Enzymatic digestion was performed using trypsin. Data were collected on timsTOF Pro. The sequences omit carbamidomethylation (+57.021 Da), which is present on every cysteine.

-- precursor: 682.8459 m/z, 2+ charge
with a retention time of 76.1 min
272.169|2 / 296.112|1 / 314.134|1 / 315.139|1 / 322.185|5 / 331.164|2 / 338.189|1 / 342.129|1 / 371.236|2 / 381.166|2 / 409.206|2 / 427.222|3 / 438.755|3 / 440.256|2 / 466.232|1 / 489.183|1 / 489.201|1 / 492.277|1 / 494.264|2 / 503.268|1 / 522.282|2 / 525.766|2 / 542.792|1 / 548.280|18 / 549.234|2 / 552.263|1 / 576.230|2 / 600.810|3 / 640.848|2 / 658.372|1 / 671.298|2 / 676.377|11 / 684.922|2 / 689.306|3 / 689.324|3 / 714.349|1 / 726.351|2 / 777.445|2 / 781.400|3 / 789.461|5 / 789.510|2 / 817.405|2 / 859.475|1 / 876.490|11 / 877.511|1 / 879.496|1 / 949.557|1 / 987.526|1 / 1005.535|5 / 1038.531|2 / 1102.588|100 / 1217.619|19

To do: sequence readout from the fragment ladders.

Precursor neutral mass is 1363.677 Da (m/z 682.8459, charge state 2+).

y series (read from the C-terminus; start 19.018, water plus a proton):
y2 322.185: +303.167 = possibly F + R (order not shown)
y4 548.280: +226.095 = possibly E + P (order not shown)
y5 676.377: +128.097 = K
y6 789.461: +113.084 = L/I
y7 876.490: +87.029 = S
y8 1005.535: +129.045 = E
y9 1102.588: +97.053 = P
y10 1217.619: +115.031 = D
The whole peptide (MH+) lies 147.07 above the last y ion, matching F

b series (read from the N-terminus; start 1.007, a proton):
b? 489.201: +488.194 = an unread stretch
b? 576.230: +87.029 = S
b? 689.306: +113.076 = L/I
b? 817.405: +128.099 = K

Partial sequence: FDPESLK<gap 226.095><gap 303.167>. L stands for leucine or isoleucine, which have the same mass.

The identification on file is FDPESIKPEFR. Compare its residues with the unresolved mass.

Gap 226.095 -> PE (226.095)
Gap 303.167 -> FR (303.170)
The whole peptide comes to 1363.677 Da, against 1363.677 measured.

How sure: very strong, 99%
Labelled peaks: 314.134 int(PES), 322.185 y2, 342.129 int(DPE), 409.206 b7^2+, 438.755 y7^2+, 489.201 b4, 494.264 y8-18^2+, 503.268 y8^2+, 542.792 y9-18^2+, 548.280 y4, 576.230 b5, 600.810 y10-17^2+, 658.372 y5-18, 671.298 b6-18, 676.377 y5, 689.306 b6, 789.461 y6, 817.405 b7, 859.475 y7-17, 876.490 y7, 987.526 y8-18, 1005.535 y8, 1102.588 y9, 1217.619 y10